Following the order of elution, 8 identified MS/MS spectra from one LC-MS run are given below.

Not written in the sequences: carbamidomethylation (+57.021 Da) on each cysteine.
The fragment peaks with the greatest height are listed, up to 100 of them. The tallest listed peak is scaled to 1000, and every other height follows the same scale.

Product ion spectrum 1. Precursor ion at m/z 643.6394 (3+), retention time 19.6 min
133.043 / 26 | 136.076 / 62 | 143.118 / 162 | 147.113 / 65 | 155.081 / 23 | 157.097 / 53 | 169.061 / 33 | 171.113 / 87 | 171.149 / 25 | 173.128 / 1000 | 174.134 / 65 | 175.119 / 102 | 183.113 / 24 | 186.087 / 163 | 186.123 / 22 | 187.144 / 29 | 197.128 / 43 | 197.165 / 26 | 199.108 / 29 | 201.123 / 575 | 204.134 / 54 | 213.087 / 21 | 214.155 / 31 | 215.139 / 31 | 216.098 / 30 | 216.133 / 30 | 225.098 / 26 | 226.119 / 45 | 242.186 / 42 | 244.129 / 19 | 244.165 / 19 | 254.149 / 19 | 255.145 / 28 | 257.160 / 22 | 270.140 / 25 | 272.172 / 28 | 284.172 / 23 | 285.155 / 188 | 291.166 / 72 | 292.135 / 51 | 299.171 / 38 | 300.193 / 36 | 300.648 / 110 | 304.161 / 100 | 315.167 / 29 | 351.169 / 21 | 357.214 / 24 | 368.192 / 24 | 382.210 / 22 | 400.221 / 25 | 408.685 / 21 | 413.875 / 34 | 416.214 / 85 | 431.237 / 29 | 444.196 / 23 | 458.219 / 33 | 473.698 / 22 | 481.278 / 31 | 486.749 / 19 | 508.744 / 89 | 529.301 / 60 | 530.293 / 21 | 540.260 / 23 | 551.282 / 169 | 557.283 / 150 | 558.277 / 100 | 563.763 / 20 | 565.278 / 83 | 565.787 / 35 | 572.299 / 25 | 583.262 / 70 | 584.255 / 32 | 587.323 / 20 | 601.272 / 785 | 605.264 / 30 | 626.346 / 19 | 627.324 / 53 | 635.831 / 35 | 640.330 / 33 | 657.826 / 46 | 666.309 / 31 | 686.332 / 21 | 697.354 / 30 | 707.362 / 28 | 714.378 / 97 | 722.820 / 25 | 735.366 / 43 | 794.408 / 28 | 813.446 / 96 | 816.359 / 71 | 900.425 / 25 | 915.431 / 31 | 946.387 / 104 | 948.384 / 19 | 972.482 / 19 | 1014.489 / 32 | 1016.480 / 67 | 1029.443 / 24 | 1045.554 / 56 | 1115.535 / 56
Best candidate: KDHFRNDTNTQSFYR [good]
Peak assignments: y1 (175.119), y7 (915.431), y7++ (458.219), y8 (1016.480), y8++ (508.744), b2 (244.129), b2-H2O (226.119), a2 (216.133), imm. Y (136.076)

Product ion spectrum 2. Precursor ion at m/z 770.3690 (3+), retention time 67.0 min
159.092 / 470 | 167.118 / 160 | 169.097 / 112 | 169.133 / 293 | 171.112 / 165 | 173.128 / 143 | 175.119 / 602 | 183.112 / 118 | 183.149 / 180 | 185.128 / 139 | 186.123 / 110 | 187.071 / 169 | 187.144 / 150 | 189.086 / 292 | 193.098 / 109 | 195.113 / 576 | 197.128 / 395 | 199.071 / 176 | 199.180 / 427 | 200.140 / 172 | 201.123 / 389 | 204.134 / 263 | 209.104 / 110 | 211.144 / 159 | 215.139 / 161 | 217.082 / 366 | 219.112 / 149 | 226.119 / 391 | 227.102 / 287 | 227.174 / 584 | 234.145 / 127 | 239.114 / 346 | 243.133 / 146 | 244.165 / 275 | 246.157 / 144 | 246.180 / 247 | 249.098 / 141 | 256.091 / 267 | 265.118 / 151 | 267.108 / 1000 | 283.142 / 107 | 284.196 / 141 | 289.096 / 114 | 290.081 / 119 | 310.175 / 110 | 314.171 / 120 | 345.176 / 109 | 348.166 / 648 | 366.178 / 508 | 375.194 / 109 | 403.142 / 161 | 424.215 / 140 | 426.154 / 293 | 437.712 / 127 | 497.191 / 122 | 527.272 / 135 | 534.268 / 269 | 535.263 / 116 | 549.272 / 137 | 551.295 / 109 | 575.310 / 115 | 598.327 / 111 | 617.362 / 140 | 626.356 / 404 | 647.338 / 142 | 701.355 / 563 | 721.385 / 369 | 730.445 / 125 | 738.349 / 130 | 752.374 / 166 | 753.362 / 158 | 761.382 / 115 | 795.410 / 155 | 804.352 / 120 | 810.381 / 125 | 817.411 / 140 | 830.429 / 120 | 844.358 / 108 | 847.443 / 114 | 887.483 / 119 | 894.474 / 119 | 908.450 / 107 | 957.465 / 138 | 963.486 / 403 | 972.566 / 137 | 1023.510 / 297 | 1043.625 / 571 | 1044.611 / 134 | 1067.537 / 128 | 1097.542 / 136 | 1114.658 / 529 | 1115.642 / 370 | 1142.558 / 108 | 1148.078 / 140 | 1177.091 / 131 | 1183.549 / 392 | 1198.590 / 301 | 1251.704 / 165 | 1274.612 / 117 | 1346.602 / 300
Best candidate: HEVPAKSDVYCEVCEFLVK [firm]
Peak assignments: y2 (246.180), y6 (795.410), y7 (894.474), y8 (1023.510), y9 (1183.549), y10 (1346.602), b2 (267.108), b3 (366.178), b5 (534.268), b7++ (375.194), b9 (963.486), y5-H2O (617.362), b2-H2O (249.098), b3-H2O (348.166), a2 (239.114)
Likely interfering peptide: CQHAAEIITDLLR (2+), giving y1 (175.119), b2 (289.096), b3 (426.154), b4 (497.191), y6 (730.445), y8 (972.566), y11 (1251.704)

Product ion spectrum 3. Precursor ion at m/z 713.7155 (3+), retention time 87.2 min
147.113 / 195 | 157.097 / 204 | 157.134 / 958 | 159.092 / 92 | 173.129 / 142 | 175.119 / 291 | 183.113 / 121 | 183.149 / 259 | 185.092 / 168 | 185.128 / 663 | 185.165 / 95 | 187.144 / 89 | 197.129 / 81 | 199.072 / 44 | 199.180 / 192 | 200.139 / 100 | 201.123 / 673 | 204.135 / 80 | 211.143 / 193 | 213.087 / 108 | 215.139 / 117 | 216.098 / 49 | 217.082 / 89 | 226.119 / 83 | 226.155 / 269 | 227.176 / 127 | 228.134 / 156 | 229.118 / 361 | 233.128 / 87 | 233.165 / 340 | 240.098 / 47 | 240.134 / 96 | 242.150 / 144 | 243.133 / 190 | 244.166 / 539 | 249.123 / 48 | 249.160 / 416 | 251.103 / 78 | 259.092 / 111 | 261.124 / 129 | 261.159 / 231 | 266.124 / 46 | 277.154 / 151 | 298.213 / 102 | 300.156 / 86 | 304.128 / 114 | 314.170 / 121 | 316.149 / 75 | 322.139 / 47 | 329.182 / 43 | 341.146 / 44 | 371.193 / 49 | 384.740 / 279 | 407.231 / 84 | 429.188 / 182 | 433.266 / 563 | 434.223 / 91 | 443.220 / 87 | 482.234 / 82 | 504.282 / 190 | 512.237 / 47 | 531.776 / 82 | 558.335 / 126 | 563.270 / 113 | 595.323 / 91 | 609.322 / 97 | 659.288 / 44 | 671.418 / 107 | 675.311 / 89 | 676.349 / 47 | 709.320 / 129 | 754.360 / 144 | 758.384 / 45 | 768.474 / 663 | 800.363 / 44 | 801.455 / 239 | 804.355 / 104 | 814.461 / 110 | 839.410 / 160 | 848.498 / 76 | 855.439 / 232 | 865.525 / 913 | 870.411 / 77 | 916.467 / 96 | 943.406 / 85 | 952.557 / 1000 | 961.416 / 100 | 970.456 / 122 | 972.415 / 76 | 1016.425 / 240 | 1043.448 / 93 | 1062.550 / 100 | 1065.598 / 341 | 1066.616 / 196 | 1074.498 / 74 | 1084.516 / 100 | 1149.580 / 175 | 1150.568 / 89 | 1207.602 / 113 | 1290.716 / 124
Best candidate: ALEESESSQLISPPLAQAIR [firm]
Peak assignments: y1 (175.119), y5 (558.335), y6 (671.418), y7 (768.474), y7++ (384.740), y8 (865.525), y8++ (433.266), y9 (952.557), y17+++ (609.322), b2 (185.128), b3 (314.170), b6 (659.288), b9 (961.416), b10 (1074.498), y8-NH3 (848.498), b5-H2O (512.237), b9-H2O (943.406), a2 (157.134), internal SQL (329.182)
Likely interfering peptide: ALLADIEAHYQDPSLPYPK (3+), giving y1 (147.113), y2 (244.166), b3 (298.213), y3 (407.231), y4 (504.282), y7 (801.455), y10 (1207.602)

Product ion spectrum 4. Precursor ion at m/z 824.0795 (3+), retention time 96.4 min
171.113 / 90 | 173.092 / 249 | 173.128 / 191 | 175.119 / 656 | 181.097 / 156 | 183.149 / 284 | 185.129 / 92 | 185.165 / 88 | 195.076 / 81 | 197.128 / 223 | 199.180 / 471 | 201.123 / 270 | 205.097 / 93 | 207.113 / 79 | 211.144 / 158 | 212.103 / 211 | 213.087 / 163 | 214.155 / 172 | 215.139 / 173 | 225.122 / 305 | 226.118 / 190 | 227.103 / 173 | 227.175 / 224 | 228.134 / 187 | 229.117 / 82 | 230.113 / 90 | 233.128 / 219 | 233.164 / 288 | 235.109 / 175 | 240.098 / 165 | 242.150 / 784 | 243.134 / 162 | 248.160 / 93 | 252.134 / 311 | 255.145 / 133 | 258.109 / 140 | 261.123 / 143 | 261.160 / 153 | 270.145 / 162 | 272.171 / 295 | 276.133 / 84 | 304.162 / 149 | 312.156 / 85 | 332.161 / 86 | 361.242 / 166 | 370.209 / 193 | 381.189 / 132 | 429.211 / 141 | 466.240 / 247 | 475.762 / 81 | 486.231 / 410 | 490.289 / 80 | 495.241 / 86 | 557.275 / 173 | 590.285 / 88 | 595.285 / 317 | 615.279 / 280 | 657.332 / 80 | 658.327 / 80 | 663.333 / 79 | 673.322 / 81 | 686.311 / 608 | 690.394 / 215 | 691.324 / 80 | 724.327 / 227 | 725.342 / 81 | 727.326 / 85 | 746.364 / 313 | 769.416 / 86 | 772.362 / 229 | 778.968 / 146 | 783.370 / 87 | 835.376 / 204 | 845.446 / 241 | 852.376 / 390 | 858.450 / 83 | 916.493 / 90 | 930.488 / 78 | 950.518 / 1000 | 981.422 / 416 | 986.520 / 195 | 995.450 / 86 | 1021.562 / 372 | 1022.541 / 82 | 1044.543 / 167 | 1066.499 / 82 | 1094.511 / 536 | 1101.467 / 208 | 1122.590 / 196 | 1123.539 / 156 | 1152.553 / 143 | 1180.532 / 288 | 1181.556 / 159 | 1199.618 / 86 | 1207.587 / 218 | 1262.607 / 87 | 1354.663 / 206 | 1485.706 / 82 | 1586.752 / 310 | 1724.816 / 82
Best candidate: APPYQEPPWGGPATAPYSLETLK [firm]
Peak assignments: y3 (361.242), y4 (490.289), y6 (690.394), y8 (950.518), y8++ (475.762), y9 (1021.562), y10 (1122.590), b4 (429.211), b5 (557.275), b6 (686.311), b7 (783.370), b9 (1066.499), b10 (1123.539), b11 (1180.532)

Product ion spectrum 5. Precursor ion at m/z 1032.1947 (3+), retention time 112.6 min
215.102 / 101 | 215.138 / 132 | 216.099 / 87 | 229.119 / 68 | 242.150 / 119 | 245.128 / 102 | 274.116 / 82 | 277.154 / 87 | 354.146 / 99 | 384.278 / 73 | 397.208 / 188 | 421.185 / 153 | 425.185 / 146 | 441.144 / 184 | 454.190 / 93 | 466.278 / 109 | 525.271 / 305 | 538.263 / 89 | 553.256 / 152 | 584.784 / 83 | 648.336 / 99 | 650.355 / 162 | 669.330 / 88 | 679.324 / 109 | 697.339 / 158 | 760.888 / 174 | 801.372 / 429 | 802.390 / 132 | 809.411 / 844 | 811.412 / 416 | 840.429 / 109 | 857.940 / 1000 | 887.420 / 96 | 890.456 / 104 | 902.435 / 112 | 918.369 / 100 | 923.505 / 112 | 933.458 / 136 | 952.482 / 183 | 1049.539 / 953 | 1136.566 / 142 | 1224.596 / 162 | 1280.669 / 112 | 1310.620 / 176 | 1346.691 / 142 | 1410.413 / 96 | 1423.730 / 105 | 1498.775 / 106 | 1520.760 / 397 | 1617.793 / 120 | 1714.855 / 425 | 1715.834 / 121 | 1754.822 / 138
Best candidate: YLSWFLPTEGSVPPPLSSSPGGTSPSPPPR [good]
Peak assignments: y4 (466.278), y6 (650.355), y10 (952.482), y11 (1049.539), y11++ (525.271), y12 (1136.566), y14 (1310.620), y15 (1423.730), y16 (1520.760), y16++ (760.888), y17 (1617.793), y17++ (809.411), y18 (1714.855), y18++ (857.940), b2 (277.154), b5 (697.339), b5-H2O (679.324), internal GGT (216.099), internal SW (274.116), internal SWF (421.185)

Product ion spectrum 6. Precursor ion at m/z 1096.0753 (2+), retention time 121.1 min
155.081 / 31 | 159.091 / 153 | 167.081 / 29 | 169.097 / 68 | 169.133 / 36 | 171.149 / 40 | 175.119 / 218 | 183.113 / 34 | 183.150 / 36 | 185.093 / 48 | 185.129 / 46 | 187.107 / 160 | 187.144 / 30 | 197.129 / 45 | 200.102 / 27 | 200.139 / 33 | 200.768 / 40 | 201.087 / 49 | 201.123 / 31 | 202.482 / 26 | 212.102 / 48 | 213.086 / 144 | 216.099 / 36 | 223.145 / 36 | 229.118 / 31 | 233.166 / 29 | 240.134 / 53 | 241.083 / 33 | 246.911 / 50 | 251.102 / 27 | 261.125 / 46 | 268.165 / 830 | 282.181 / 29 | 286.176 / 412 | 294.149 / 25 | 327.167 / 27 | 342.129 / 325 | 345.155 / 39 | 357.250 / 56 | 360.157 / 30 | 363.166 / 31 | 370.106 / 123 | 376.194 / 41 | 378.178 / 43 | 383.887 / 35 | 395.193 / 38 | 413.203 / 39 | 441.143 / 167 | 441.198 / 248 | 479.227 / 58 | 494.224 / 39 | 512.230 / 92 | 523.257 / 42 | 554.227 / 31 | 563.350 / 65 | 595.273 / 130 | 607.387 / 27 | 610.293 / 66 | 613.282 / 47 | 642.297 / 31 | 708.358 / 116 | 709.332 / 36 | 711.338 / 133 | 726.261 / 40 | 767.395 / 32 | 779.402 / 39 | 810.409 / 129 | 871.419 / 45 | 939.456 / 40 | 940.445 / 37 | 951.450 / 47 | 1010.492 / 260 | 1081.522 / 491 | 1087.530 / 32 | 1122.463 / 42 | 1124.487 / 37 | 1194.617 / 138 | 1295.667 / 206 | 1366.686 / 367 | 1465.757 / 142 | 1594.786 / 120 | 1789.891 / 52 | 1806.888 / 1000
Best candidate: VSVVPDEVATIAAEVTSFSNR [good]
Peak assignments: y1 (175.119), y3 (376.194), y4 (523.257), y5 (610.293), y6 (711.338), y7 (810.409), y8 (939.456), y9 (1010.492), y10 (1081.522), y11 (1194.617), y12 (1295.667), y13 (1366.686), y14 (1465.757), y15 (1594.786), y17 (1806.888), b2 (187.107), b3 (286.176), y17-NH3 (1789.891), b2-H2O (169.097), b3-H2O (268.165), b7-H2O (708.358), internal VP-CO (169.133), internal VT-H2O (183.113), internal PD-CO (185.093), internal IA (185.129), internal VP (197.129), internal AE (201.087), internal VT (201.123), internal PD (213.086), internal EV (229.118), internal PDE (342.129), internal VPDE (441.198), internal PDEVAT (613.282)

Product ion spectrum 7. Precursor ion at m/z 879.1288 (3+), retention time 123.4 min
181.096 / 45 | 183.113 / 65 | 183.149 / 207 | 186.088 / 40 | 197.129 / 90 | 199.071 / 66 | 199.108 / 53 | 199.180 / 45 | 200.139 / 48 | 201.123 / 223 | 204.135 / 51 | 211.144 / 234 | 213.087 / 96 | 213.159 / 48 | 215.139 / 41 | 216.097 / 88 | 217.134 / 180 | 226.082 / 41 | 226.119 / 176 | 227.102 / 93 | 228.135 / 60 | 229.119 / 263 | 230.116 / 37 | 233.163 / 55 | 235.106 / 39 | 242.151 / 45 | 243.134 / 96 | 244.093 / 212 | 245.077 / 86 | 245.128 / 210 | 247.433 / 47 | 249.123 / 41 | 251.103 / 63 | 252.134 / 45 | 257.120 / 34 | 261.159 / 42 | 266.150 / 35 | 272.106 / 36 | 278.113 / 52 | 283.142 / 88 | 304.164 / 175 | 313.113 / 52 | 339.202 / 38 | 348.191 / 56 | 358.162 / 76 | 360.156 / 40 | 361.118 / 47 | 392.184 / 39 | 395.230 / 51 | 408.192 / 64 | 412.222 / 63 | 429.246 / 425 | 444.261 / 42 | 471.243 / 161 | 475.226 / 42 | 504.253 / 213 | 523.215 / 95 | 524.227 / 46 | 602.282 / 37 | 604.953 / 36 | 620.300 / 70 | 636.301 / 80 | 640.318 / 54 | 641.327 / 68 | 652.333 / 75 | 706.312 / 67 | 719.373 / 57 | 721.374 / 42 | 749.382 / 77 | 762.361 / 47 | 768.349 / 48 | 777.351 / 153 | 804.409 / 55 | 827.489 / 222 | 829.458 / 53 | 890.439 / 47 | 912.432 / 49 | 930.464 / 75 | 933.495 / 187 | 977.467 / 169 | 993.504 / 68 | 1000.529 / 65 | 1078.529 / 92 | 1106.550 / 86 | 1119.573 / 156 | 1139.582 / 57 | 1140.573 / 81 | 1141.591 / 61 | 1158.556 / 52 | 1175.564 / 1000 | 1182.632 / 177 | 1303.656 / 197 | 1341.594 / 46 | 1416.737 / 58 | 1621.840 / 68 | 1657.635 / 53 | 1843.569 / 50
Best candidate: LPFYDLLDELIKPTSLASDNSQR [firm]
Peak assignments: y4 (504.253), y6 (706.312), y7 (777.351), y8 (890.439), y9 (977.467), y10 (1078.529), y11 (1175.564), y12 (1303.656), y12++ (652.333), y13 (1416.737), y18++ (1000.529), y20++ (1139.582), b2 (211.144), b5 (636.301), b6 (749.382), b9 (1106.550), y11-NH3 (1158.556), a2 (183.149), internal LDE (358.162), internal YDL (392.184), internal PFY (408.192), internal LLDE (471.243), internal PFYD (523.215)

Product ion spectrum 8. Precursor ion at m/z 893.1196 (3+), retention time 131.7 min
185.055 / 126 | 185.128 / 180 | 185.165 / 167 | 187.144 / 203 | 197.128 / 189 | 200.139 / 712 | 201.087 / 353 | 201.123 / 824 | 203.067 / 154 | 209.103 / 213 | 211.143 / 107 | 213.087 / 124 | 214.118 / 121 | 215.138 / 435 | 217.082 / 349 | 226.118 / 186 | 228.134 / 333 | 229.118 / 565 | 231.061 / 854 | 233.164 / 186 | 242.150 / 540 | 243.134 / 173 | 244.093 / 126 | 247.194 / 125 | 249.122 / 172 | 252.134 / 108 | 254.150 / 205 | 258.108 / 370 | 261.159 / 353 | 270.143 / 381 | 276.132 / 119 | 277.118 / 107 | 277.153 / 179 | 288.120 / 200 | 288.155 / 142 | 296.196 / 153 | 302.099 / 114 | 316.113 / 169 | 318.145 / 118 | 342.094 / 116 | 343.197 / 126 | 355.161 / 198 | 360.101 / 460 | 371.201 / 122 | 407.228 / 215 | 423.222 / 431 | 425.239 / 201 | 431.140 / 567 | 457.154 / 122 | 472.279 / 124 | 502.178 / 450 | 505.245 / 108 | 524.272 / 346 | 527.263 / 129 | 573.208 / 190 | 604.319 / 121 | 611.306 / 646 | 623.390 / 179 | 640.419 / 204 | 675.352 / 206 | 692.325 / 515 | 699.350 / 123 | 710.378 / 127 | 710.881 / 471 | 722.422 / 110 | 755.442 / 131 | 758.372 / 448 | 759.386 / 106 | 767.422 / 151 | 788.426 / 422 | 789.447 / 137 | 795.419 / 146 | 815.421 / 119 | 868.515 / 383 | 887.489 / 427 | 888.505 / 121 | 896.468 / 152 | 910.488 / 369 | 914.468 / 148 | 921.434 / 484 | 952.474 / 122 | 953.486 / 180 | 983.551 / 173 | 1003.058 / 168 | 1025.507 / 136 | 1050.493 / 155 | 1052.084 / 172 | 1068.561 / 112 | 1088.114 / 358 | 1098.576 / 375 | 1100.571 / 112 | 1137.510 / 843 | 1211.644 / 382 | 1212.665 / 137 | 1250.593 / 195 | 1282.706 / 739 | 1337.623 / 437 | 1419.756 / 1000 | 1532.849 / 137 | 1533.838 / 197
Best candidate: EVLTLQETLEALSLSEYFSTFEK [firm]
Peak assignments: y3 (423.222), y4 (524.272), y5 (611.306), y6 (758.372), y7 (921.434), y9 (1137.510), y10 (1250.593), y11 (1337.623), b2 (229.118), b4-H2O (425.239), b7-H2O (795.419), b8-H2O (896.468), a2 (201.123), internal SLS-H2O (270.143), internal SLS (288.155), internal TLQ (343.197)

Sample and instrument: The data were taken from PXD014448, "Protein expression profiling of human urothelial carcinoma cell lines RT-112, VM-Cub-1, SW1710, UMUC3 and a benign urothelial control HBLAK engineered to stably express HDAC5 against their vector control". The sample originates from Homo sapiens. Recorded for this sample: strain: SW1710; material: cultured cells; genotype: HDAC5 overexpression (lentiviral); health: urothelial carcinoma; medium: DMEM GlutaMAX with 10% fetal calf serum. The protein sample was treated with trypsin for digestion. The mass spectrometer used was Q Exactive, with HCD as the fragmentation method.